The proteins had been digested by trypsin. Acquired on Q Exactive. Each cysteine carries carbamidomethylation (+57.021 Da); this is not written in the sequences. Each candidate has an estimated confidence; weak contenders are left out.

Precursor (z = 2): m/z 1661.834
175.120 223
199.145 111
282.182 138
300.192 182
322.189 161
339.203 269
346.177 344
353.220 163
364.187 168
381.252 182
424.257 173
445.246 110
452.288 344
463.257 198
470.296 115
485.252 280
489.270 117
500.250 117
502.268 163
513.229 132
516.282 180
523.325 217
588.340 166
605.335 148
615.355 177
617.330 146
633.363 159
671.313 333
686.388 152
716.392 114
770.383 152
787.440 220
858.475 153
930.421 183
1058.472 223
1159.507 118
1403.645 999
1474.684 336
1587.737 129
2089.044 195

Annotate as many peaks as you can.
175.12 [y1], 322.19 [y2], 485.25 [y3], 671.31 [y5], 770.38 [y6], 930.42 [y7], 1058.47 [y9], 1159.51 [y10], 1403.65 [y12], 1474.68 [y13], 2089.04 [y18], 364.19 [b3], 463.26 [b4], 633.36 [b6], 346.18 [b3-H2O], 445.25 [b4-H2O], 615.36 [b6-H2O], 686.39 [b7-H2O], 787.44 [b8-H2O], 858.48 [b9-H2O], 199.15 [internal VV], 282.18 [internal APL], 300.19 [internal SIV], 339.20 [internal PLQ], 353.22 [internal AAPL], 502.27 [internal PLQY]

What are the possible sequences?
YSIVVAATASEAAPLQYLAPFTGACVGEYFR
Est. probability: 99%